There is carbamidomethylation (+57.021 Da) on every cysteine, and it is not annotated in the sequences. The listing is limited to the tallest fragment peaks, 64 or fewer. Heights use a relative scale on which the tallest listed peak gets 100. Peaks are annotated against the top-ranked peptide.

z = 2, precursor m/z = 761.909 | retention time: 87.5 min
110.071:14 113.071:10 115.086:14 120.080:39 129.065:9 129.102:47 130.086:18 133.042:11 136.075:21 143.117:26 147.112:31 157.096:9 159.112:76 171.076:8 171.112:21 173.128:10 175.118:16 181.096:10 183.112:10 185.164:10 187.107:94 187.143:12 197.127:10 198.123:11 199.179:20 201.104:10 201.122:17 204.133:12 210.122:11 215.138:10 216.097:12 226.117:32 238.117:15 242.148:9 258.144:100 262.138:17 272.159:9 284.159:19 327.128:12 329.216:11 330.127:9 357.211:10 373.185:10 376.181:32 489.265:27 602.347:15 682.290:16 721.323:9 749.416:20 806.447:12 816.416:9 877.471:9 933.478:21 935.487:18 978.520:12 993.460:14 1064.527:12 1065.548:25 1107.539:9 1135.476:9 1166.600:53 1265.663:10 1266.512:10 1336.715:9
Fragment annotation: 147.112: y1 | 262.138: y2 | 376.181: y3 | 489.265: y4 | 602.347: y5 | 749.416: y6 | 877.471: y7 | 978.520: y8 | 1065.548: y9 | 1166.600: y10 | 1265.663: y11 | 1336.715: y12 | 187.107: b2 | 258.144: b3 | 357.211: b4 | 129.102: y1-H2O | 130.086: y1-NH3 | 159.112: a2 | 329.216: a4 | 143.117: int. VA-CO | 171.112: int. VA | 173.128: int. VT-CO | 183.112: int. VT-H2O | 201.122: int. VT | 272.159: int. AVT | 120.080: Imm-F
Ranking:
1) SVAVTSTQFLINDK, probability 99%
PTMs: none
Share of listed intensity explained: 61%
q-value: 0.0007
From protein: Beta-glucuronidase (GUSB, A0A671TNR7)
Taxon: Sparus aurata

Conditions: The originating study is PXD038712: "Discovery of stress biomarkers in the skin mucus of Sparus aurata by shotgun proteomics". The sample is from Sparus aurata. Sample details: material: skin mucus; treatment: hypoxia. The proteins had been digested by trypsin. What were the spectra measured on? Q Exactive.